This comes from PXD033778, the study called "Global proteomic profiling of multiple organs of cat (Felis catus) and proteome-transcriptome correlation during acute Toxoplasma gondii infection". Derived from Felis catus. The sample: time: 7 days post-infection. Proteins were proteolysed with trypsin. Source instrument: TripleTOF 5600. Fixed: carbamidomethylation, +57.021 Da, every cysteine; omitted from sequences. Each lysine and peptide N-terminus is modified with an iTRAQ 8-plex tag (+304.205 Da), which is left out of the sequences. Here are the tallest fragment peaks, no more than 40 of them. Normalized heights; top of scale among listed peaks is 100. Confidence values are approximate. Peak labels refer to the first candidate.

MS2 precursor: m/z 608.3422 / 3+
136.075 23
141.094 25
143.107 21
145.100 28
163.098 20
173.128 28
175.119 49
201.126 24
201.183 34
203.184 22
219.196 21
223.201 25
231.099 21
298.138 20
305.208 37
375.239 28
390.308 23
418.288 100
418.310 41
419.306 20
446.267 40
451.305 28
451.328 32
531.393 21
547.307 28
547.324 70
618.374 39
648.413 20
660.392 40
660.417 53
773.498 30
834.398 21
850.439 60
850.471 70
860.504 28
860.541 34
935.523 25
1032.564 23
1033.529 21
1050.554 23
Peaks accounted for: [(175.119, "y(1) +R"), (375.239, "y(3) +SI"), (446.267, "y(4) +A"), (547.324, "y(5) +T"), (660.392, "y(6) +L"), (773.498, "y(7) +L"), (860.504, "y(8) +S"), (418.288, "b(1) +I"), (850.439, "b(5)"), (1050.554, "b(7) +LS"), (1032.564, "b(7)-H2O"), (390.308, "a(1)"), (305.208, "tag ion")]
Peptide call: ITESDLSLLTASIR (99%)
PTMs: only the fixed ones
Theoretical neutral mass: 1822.0354 Da
Explained intensity: 42%
Backbone bonds with an ion: 9 of 13
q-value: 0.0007
Protein: Calponin-homology (CH) domain-containing protein (FLNC, A0ABI7X0H7)
Location: 1985-1998
Protein's organism: Felis catus
Observed mass: 1822.005 Da
Residues the ladder does not order: T2-D5, S12-I13